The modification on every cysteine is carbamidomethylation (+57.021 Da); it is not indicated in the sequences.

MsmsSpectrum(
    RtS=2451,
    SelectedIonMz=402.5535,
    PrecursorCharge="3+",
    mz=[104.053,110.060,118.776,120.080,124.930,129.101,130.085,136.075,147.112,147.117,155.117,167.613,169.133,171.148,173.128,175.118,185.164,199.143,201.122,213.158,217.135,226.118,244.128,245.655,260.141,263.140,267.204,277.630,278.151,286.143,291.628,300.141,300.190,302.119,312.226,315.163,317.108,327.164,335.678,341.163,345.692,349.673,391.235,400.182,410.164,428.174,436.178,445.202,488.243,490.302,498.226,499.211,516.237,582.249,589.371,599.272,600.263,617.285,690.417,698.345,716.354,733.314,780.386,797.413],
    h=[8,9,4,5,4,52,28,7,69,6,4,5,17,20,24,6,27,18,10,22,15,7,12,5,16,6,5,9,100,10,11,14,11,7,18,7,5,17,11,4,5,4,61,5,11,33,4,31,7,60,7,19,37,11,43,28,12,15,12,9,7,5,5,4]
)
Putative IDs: {"KDSNATVVLMK": "90%"}
PTMs: none
Molecular formula: C51H92N14O17S
Precursor mass error: -8.2 ppm
Matched intensity: 80%
Bonds covered: 8 of 10
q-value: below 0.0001
Measured neutral mass: 1204.639 Da
Interpreted peaks: 104.053 [immonium M], 129.101 [y(1)-H2O], 130.085 [y(1)-NH3], 147.112 [y(1)], 171.148 [int VV-CO], 173.128 [int TV-CO], 185.164 [int VL-CO], 199.143 [int VV], 201.122 [int TV], 213.158 [int VL], 226.118 [b(2)-H2O], 244.128 [b(2)], 245.655 [y(4)^2], 260.141 [y(2)-H2O], 278.151 [y(2)], 300.141 [b(6)-H2O^2], 300.190 [int TVV], 312.226 [int VVL], 317.108 [int DSN], 349.673 [b(7)-H2O^2], 391.235 [y(3)], 428.174 [b(4)-NH3], 445.202 [b(4)], 488.243 [a(5)], 490.302 [y(4)], 498.226 [b(5)-H2O], 499.211 [b(5)-NH3], 516.237 [b(5)], 589.371 [y(5)], 599.272 [b(6)-H2O], 600.263 [b(6)-NH3], 617.285 [b(6)], 690.417 [y(6)], 698.345 [b(7)-H2O], 716.354 [b(7)], 797.413 [b(8)-H2O]

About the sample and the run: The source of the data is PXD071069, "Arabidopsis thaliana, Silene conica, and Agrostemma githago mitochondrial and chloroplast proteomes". Sample conditions: organism: Arabidopsis thaliana; strain: Col-0; material: purified chloroplasts from rosette leaves; time: about 9 weeks after sowing; medium: potting mix, short day (10 h light); extract: PreOmics iST lysis, S-trap tryptic digest. The peptides come from proteins digested with trypsin. Precursors were fragmented using HCD; instrument: Q Exactive HF.